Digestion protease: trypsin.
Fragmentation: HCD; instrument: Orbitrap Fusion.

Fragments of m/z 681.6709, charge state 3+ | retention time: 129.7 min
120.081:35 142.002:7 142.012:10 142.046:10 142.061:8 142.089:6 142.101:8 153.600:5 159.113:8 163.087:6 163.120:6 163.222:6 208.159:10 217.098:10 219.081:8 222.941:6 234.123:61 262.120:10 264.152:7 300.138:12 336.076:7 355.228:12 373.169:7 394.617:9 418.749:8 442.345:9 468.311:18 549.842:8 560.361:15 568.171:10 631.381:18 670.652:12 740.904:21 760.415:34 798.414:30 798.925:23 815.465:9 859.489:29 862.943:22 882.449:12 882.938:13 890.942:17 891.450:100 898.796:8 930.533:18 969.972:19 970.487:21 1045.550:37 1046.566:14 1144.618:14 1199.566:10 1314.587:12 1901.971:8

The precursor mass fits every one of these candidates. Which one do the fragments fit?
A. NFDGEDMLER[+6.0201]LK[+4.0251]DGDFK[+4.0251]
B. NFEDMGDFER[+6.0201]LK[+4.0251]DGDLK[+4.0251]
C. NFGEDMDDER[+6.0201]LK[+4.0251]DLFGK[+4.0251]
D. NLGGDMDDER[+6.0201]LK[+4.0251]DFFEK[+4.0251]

Option C, NFGEDMDDER[+6.0201]LK[+4.0251]DLFGK[+4.0251]. Tally of matched b and y ions: 3 for A, 2 for B, 9 for C and 0 for D.

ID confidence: firm, 99%
Fragment assignments: {"imm. F": 120.08, "y2": 208.16, "a2": 234.12, "b2": 262.12, "y3": 355.23, "y4": 468.31, "y9^2+": 560.36, "y12^2+": 740.90, "y13^2+": 798.41, "y14^2+": 862.94, "y15-H2O^2+": 882.45, "y15-NH3^2+": 882.94, "y15^2+": 891.45}